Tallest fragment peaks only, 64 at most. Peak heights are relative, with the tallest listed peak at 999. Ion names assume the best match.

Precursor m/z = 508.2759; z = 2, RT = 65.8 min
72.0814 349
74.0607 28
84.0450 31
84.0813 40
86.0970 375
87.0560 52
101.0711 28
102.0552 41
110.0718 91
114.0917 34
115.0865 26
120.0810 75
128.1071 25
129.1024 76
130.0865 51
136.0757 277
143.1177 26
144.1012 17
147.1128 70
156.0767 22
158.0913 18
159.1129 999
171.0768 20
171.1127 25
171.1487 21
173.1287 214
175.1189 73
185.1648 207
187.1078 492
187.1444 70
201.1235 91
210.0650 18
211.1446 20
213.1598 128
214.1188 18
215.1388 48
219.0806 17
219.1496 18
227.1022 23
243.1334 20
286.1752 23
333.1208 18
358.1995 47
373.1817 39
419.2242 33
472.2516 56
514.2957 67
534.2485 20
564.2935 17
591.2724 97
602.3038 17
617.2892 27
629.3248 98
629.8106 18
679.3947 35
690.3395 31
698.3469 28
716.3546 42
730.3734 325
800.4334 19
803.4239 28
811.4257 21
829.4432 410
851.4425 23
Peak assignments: 72.0814 is immonium V, 74.0607 is immonium T, 84.0450 is immonium E-H2O, 86.0970 is immonium L/I, 102.0552 is immonium E, 114.0917 is y1-H2O, 159.1129 is a2, 173.1287 is internal-VT-CO, 187.1078 is b2, 201.1235 is internal-VT, 227.1022 is internal-PE, 243.1334 is y2-H2O, 286.1752 is b3, 358.1995 is y3, 373.1817 is internal-TDR, 472.2516 is internal-VTDR, 514.2957 is y4, 629.3248 is y5, 730.3734 is y6, 811.4257 is y7-H2O, 829.4432 is y7
Call: SVVTDRPEI
Confidence in the match: very high, 98%
Modifications: none
Elemental formula: C43H74N12O16
Calculated mass: 1014.5346 Da
Bonds covered: 5 of 8
Source protein: SSD domain-containing protein (ptr-23, G5EE13)
Organism: Caenorhabditis elegans
Residues whose order the peaks leave open: S1-V2, P7-I9

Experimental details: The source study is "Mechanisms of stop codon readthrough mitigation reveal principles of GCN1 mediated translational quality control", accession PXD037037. The study's record names Caenorhabditis elegans and Homo sapiens. Enzyme used for proteolysis: trypsin. MS instrument: Q Exactive HF | fragmentation: HCD.